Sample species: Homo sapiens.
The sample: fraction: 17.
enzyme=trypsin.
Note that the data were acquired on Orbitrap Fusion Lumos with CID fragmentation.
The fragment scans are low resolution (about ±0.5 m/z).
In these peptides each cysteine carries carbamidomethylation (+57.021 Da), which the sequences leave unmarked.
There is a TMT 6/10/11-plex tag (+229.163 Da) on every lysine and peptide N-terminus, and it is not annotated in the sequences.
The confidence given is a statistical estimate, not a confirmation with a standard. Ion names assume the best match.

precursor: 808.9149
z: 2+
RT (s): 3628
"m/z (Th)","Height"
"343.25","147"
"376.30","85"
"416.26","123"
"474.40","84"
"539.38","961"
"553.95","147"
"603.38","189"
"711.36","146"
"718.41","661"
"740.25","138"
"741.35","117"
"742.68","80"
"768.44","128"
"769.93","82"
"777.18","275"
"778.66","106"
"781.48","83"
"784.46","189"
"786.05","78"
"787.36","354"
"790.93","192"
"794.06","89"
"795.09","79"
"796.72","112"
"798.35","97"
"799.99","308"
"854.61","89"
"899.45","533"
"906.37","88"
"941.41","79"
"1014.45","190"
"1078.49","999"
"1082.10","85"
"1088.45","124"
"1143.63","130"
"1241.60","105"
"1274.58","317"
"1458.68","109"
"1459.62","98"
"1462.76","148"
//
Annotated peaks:
| m/z | ion |
|---|---|
| 376.30 | y1 +K |
| 539.38 | y2 +Y |
| 711.36 | y4 +GD |
| 798.35 | y5 +S |
| 899.45 | y6 +T |
| 1014.45 | y7 +D |
| 1143.63 | y8 +E |
| 1274.58 | y9 +M |
| 343.25 | b1 +I |
| 474.40 | b2 +M |
| 603.38 | b3 +E |
| 718.41 | b4 +D |
| 906.37 | b6 +TS |
| 1078.49 | b8 +GD |
| 1241.60 | b9 +Y |
| 781.48 | y5-NH3 |
| 799.99 | parent-H2O(2+) |
ID: IMEDTSGDYK - 99%
Elemental formula: C64[13C]8H115N13[15N]2O24S
Calculated monoisotopic mass: 1615.8169 Da
Share of listed intensity explained: 63%
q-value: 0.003
Neutral mass: 1615.815 Da